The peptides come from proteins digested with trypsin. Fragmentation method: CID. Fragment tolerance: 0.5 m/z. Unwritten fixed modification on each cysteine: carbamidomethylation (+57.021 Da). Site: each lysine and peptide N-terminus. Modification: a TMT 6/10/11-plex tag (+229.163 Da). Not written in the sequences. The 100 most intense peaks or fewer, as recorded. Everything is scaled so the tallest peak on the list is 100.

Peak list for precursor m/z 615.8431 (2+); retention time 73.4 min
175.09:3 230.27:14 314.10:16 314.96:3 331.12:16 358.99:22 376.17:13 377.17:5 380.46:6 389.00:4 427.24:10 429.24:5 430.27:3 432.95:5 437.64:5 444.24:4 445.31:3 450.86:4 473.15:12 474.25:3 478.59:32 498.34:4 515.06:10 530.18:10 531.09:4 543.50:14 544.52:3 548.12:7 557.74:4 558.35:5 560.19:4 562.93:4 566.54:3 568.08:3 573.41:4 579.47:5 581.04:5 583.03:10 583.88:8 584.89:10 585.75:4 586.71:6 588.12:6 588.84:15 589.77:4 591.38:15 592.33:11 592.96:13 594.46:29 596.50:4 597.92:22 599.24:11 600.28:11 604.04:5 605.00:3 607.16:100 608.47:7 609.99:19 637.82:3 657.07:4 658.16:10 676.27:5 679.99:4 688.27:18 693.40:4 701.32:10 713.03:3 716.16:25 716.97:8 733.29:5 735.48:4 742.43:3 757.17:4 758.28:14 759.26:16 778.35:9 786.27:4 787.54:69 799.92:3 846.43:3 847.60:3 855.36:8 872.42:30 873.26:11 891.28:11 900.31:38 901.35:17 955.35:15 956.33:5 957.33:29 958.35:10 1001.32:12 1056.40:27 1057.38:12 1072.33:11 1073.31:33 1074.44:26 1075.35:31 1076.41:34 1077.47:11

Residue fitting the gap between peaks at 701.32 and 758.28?
Spacing 56.96 -> glycine (G), residue mass 57.02.

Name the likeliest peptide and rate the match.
{"ENGWAIGVR": "firm"}

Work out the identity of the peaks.
  175.09 y1
  331.12 y3 or a1
  358.99 b1
  444.24 y4
  473.15 b2
  474.25 b2 M+1
  515.06 y5
  530.18 b3
  531.09 b3 M+1
  607.16 parent-H2O^2
  701.32 y6
  716.16 b4
  716.97 b4 M+1
  758.28 y7
  759.26 a5
  855.36 y8-NH3
  872.42 y8
  873.26 y8 M+1
  900.31 b6
  901.35 b6 M+1
  957.33 b7
  958.35 b7 M+1
  1056.40 b8
  1057.38 b8 M+1

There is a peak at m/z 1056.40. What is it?
That peak, m/z 1056.40, is b8: the first 8 residues (ENGWAIGV), charge 1+.